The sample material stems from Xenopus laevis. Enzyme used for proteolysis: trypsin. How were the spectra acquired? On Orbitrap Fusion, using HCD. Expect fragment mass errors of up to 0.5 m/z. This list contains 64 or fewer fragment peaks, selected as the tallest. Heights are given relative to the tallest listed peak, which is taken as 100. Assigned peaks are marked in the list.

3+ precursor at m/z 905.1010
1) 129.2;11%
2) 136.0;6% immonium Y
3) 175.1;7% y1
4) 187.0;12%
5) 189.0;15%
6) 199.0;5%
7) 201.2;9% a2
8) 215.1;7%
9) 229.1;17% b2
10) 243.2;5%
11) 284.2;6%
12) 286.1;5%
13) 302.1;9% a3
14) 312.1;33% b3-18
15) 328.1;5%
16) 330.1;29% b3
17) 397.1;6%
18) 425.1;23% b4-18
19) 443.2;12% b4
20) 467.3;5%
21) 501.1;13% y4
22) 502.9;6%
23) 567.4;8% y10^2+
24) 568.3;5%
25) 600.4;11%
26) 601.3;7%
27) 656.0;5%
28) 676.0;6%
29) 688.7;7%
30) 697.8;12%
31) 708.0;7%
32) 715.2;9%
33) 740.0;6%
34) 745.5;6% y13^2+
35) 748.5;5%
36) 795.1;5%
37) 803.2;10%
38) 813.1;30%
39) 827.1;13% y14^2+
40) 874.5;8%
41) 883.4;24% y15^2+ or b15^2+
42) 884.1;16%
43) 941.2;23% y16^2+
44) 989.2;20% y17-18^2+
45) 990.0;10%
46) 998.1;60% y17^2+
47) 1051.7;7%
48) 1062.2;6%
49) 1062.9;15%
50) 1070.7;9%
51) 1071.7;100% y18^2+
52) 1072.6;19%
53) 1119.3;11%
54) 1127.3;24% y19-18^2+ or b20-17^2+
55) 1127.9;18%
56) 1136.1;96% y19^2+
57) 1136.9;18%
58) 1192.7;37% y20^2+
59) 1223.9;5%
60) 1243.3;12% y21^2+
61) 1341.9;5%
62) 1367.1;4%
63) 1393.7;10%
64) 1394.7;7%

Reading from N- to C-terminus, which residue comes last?
Arginine, R.

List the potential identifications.
1) (ac)-ADTLEFNDIYQEVKGSMNDGRLR (secure, 99%)